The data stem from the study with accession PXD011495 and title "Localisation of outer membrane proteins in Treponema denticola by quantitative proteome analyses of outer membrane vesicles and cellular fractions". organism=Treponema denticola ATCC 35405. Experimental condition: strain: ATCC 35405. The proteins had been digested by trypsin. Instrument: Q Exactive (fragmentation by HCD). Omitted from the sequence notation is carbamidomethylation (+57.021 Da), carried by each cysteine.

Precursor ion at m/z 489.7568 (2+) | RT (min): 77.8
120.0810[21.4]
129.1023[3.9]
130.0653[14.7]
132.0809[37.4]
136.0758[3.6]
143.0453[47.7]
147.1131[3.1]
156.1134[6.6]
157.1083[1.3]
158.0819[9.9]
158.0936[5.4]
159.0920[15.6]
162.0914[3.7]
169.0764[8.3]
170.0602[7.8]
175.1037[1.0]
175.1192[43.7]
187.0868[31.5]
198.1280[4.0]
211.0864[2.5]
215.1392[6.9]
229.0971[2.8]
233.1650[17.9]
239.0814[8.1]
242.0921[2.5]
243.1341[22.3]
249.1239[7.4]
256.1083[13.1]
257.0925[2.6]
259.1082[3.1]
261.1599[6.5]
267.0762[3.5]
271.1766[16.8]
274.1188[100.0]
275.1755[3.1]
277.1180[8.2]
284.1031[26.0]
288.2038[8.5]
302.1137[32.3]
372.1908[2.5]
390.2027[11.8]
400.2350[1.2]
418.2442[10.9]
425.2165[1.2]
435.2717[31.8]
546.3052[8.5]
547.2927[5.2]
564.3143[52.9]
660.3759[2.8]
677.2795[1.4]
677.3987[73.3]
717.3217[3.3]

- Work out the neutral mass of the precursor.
  977.499 Da, obtained as 2 × (m/z − 1.00728).

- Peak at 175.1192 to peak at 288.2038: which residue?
  Delta = 113.0846; match: leucine or isoleucine (L/I) (residue mass 113.0841).

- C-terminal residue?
  Arginine (R)

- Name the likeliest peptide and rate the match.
  DWIEFIR (confident)

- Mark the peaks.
  120.0810: F immonium
157.1083: y1-H2O+
158.0936: y1-NH3+
159.0920: W immonium
175.1192: y1+
215.1392: internal IE-CO
233.1650: internal FI-CO
243.1341: internal IE
249.1239: internal EF-CO
259.1082: internal EF-H2O
261.1599: internal FI
271.1766: y2-NH3+
274.1188: a2+
277.1180: internal EF
284.1031: b2-H2O+
288.2038: y2+
302.1137: b2+
372.1908: internal IEF-H2O
390.2027: internal IEF
418.2442: y3-NH3+
435.2717: y3+
546.3052: y4-H2O+
547.2927: y4-NH3+
564.3143: y4+
660.3759: y5-NH3+
677.3987: y5+

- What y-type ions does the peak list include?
  y1, y2, y3, y4 and y5.

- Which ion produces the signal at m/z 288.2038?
  mz=288.2038; ion=y2+; description=the last 2 residues (IR), charge 1+

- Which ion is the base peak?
  m/z 274.1188 is a2+: the first 2 residues (DW), charge 1+, minus CO.

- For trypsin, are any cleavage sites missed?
  Count: 0.